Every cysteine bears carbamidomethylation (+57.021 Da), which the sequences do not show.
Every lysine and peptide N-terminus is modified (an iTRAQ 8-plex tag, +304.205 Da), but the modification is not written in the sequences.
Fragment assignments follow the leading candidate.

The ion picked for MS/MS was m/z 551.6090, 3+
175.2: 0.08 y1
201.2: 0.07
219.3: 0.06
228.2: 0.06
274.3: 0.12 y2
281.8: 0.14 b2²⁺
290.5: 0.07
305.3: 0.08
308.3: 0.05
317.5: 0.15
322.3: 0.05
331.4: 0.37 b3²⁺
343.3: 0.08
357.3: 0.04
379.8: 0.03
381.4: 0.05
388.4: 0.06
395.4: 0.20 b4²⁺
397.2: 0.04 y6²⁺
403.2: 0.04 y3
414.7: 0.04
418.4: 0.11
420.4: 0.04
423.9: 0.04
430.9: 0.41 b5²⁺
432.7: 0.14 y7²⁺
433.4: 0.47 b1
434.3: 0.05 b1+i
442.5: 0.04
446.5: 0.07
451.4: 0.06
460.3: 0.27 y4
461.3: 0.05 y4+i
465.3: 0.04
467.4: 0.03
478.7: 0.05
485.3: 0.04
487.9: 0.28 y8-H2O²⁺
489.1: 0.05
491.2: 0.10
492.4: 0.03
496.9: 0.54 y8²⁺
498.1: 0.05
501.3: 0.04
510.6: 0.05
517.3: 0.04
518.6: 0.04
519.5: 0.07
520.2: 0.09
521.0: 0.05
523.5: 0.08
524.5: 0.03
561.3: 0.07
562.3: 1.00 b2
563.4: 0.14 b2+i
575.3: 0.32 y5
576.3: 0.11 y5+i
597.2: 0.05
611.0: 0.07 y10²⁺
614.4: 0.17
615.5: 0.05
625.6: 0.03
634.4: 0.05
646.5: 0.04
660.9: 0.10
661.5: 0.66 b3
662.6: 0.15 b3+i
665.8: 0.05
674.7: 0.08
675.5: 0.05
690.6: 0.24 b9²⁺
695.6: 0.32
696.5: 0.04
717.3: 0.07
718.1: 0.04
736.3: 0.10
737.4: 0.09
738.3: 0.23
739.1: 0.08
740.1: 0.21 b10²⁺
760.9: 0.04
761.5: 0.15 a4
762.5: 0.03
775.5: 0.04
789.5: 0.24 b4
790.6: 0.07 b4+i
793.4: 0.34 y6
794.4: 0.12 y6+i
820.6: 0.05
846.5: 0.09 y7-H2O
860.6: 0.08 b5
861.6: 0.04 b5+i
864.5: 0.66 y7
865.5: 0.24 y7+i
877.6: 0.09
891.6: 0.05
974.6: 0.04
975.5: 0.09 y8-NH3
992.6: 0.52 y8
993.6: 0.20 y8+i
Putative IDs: {"QEVQAW[Dioxidation]DGEVR": 0.90}
Modified residues: dioxidation on W6
Calculated monoisotopic mass: 1651.8109 Da
Precursor mass error: -3.4 ppm
Backbone bonds with an ion: 10 of 10

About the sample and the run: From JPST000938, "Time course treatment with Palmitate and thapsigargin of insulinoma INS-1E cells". The material is from Rattus rattus. The digesting enzyme was trypsin. Data were collected with CID fragmentation on LTQ Orbitrap Velos. MS2 resolution: low (0.5 m/z tolerance).